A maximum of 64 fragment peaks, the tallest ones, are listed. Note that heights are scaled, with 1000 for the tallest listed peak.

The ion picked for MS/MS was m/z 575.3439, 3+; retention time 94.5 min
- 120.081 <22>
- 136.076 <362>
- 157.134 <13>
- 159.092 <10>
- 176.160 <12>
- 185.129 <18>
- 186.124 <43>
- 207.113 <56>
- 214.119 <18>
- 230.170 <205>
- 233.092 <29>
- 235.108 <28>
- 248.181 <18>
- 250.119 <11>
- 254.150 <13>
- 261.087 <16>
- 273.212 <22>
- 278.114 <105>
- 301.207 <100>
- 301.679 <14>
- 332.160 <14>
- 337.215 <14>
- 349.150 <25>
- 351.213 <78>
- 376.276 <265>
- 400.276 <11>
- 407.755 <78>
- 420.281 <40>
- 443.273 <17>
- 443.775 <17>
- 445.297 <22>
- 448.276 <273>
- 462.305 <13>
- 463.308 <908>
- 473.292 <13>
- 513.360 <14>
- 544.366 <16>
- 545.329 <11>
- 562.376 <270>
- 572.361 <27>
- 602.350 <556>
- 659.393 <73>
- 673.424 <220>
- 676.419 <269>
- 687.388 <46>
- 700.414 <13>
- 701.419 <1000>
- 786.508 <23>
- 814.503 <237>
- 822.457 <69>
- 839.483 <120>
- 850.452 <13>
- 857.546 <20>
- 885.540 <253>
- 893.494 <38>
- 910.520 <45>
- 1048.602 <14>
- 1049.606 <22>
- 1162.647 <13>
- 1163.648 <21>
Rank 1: [+229.1629]-AFPGVLAYNVSK[+229.1629] [almost certain]
Modifications: a TMT 6/10/11-plex tag on the N-terminus and a TMT 6/10/11-plex tag on K12; Elemental formula: C76[13C]8H132N16[15N]2O20; Precursor mass error: +1.4 ppm; Matched intensity: 92%; Protein match: LD44221p (CG11005, Q8SX57); Location: 148-159; Taxon: Drosophila melanogaster; Observed mass: 1723.010 Da
Peak identities:
mz,ion
701.419,b5
463.308,y2
602.350,b4
136.076,Y immonium
448.276,b2
562.376,y3
676.419,y4
376.276,y1
885.540,b7
814.503,b6
673.424,a5
230.170,cleaved tag
839.483,y5
278.114,internal YN
301.207,b1
659.393,y4-NH3
822.457,y5-NH3
207.113,internal AY-CO
910.520,y6
186.124,internal NV-CO
420.281,a2
893.494,y6-NH3
235.108,internal AY
349.150,internal AYN
786.508,a6
273.212,a1
120.081,F immonium
445.297,y2-H2O
857.546,a7
214.119,internal NV
185.129,internal LA
544.366,y3-H2O
1048.602,b8
157.134,internal LA-CO
254.150,internal PGV
1162.647,b9
545.329,b3
250.119,internal YN-CO

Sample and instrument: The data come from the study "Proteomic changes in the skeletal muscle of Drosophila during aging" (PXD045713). Organism(s): Drosophila melanogaster. Recorded for this sample: run type: fraction series; strain: w1118; material: thorax (skeletal muscle), male; mixed conditions: age 1 week and 8 weeks; fraction: 15. Cleaved with trypsin. The measurements used Orbitrap Fusion as the mass spectrometer and HCD for fragmentation.